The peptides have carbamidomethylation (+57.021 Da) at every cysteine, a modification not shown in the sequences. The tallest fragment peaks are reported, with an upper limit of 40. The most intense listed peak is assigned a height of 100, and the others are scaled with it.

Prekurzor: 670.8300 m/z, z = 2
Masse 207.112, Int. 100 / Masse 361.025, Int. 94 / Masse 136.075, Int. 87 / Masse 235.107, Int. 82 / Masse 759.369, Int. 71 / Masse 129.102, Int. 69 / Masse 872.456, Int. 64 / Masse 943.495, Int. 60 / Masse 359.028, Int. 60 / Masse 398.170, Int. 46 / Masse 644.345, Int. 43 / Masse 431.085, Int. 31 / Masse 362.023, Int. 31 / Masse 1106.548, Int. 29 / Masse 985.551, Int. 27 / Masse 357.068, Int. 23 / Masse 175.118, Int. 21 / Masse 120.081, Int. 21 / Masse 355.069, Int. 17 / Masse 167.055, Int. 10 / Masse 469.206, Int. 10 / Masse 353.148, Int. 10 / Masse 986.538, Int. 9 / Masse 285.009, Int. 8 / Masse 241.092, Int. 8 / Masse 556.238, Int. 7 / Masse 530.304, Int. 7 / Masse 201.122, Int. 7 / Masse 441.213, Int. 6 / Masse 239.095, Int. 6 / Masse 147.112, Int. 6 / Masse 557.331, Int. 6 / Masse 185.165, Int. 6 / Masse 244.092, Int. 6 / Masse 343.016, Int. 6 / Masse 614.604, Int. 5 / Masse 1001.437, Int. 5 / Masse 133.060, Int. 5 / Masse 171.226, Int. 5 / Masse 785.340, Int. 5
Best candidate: SFYALDNQNLR
Certainty: confident
Chemical formula: C59H89N17O19
Calculated mass: 1339.6521 Da
Precursor error: -4.9 ppm
Share of listed intensity explained: 58%
Bond coverage: 7 of 10
Protein: Insulin receptor (INSR, P06213)
Protein positions: 426-436
Stretches of unproven order: S1-F2, Q8-L10
Peak identities:
120.081 immonium F
136.075 immonium Y
175.118 y(1)
207.112 a(2)
235.107 b(2)
398.170 b(3)
441.213 a(4)
469.206 b(4)
530.304 y(4)
644.345 y(5)
759.369 y(6)
872.456 y(7)
943.495 y(8)
1106.548 y(9)

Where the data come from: In terms of species, the sample is from Homo sapiens. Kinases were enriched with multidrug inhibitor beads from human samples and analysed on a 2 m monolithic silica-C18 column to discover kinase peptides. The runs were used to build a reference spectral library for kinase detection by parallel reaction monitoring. Ion dissociation was performed by HCD.